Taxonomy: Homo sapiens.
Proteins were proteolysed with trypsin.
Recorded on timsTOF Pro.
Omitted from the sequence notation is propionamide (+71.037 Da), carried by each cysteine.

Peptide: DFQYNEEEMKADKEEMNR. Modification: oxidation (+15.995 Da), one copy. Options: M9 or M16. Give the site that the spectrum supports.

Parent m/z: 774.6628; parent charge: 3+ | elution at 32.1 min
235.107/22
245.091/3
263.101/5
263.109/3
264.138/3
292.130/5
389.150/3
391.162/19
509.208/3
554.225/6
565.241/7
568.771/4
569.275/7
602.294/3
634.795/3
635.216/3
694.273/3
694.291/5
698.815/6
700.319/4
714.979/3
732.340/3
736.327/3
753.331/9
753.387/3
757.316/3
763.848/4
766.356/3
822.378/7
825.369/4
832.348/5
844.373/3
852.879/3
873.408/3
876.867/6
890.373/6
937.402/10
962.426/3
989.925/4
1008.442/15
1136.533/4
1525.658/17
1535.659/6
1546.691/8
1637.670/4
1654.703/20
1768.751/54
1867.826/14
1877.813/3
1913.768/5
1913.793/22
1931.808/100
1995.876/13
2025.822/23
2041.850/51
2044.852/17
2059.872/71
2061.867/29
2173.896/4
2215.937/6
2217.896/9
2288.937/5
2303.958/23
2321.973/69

The fragment evidence, y4 at 565.241, y7 at 937.402 and y8 at 1008.442, agrees with M16 but not with M9. The location is M16: DFQYNEEEMKADKEEM[+15.9949]NR.

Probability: 99%
Explained peaks: 235.11 a2, 245.09 b2-H2O, 263.10 b2, 292.13 QY internal, 391.16 b3, 554.23 b4, 565.24 y4, 568.77 y9^2, 694.29 y5, 698.82 y11^2, 753.33 p-CH4SO^3, 822.38 y6, 873.41 y7-CH4SO, 937.40 y7, 1008.44 y8, 1136.53 y9, 1525.66 y12, 1637.67 y13-NH3, 1654.70 y13, 1768.75 y14, 1867.83 y15-CH4SO, 1913.79 y15-H2O, 1931.81 y15, 1995.88 y16-CH4SO, 2041.85 y16-H2O, 2059.87 y16, 2321.97 p